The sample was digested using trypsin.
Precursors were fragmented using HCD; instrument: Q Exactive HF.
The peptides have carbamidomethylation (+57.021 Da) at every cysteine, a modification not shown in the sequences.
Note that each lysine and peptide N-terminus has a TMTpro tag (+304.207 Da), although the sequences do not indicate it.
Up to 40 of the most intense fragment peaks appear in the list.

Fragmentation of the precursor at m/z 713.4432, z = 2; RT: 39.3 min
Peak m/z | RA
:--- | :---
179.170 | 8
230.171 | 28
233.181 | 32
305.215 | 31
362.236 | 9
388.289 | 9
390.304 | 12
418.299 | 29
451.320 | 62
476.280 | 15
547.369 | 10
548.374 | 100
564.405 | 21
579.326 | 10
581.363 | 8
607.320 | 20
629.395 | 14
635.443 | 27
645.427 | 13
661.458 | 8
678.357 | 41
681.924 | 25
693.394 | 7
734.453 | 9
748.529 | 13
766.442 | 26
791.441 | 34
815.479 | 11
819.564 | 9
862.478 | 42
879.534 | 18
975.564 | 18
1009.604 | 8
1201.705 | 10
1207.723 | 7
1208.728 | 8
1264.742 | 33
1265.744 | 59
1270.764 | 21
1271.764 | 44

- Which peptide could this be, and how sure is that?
  * GNMALAIK: 99%

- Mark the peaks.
  y1 451.320; y2 564.405; y3 635.443; y4 748.529; y5 819.564; b1 362.236; b2 476.280; b3 607.320; b4 678.357; b5 791.441; b6 862.478; b7 975.564; a3 579.326; whole tag 305.215